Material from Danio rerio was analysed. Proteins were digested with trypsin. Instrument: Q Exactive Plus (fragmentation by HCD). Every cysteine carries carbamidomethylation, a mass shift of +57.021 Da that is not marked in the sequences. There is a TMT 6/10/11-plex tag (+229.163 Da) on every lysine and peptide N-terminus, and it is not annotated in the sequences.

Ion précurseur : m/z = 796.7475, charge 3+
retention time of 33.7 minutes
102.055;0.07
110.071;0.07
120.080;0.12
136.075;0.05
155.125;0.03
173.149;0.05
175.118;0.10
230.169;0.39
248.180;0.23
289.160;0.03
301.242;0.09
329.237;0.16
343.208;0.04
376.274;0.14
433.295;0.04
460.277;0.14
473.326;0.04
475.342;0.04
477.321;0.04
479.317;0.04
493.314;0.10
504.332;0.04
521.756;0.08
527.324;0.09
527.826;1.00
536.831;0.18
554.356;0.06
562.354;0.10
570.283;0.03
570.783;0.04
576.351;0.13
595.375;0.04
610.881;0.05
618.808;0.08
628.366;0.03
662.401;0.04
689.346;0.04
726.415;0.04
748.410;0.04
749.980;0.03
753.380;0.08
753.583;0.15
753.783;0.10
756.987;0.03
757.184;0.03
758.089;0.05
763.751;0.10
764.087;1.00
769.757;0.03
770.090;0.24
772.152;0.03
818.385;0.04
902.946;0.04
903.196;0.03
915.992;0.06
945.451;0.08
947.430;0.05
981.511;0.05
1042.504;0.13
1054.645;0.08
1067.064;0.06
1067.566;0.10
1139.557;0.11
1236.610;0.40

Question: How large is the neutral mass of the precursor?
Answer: 2387.221 Da. Working: subtract the proton mass 1.00728 from the m/z, then multiply by 3.

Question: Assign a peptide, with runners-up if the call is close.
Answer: VMPAKS(ph)PPPPGGNMGIGSR, firm, 99%

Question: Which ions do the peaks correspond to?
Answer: 175.12: y1 | 230.17: intact tag | 301.24: a1 | 329.24: b1 | 460.28: b2 | 493.31: b5++ | 521.76: y11++ | 527.83: b6-H3PO4++ | 570.28: y12++ | 570.78: y12++ M+1 | 576.35: b7-H3PO4++ | 618.81: y13++ | 628.37: b4 | 764.09: parent-H3PO4+++ | 915.99: y17-H3PO4++ | 945.45: y10 | 981.51: y18-H3PO4++ | 1042.50: y11 | 1054.65: b6-H3PO4 | 1139.56: y12 | 1236.61: y13